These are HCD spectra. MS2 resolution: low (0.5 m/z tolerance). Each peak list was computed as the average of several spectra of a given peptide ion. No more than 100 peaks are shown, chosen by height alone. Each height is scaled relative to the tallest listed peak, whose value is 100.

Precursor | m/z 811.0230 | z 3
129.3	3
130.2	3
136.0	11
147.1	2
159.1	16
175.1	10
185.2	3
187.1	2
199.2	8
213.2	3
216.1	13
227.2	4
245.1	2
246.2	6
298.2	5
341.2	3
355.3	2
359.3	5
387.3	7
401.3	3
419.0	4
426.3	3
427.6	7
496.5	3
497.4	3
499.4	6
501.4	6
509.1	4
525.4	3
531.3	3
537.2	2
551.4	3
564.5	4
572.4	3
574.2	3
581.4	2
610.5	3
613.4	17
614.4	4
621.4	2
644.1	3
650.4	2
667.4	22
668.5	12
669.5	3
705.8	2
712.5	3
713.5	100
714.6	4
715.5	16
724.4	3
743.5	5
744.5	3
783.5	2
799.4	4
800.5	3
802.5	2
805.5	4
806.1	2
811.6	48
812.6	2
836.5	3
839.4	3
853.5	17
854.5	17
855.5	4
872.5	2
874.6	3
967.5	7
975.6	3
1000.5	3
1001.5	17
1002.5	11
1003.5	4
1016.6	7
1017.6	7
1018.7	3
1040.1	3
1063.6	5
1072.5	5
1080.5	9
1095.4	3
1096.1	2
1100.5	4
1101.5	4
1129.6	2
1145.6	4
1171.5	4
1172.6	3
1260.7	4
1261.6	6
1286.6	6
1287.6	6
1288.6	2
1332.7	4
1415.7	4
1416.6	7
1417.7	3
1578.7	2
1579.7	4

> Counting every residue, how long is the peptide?
21 residues.

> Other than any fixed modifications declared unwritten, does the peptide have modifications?
None to report.

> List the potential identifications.
DSDGRPDEEVADEYWGNHLAR (confidence 0.99)

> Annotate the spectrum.
246.2 -> y2; 359.3 -> y3; 496.5 -> y4; 667.4 -> y6; 853.5 -> y7; 1016.6 -> y8; 1145.6 -> y9; 1260.7 -> y10; 531.3 -> b5; 872.5 -> b8; 1001.5 -> b9; 1100.5 -> b10; 1171.5 -> b11; 1286.6 -> b12; 1415.7 -> b13; 1578.7 -> b14; 650.4 -> y6-NH3; 854.5 -> b8-H2O; 175.1 -> y1 or a2; 136.0 -> Imm-Y; 159.1 -> Imm-W; 668.5 -> y6 13C; 855.5 -> b8-H2O 13C; 1002.5 -> b9 13C; 1172.6 -> b11 13C; 1287.6 -> b12 13C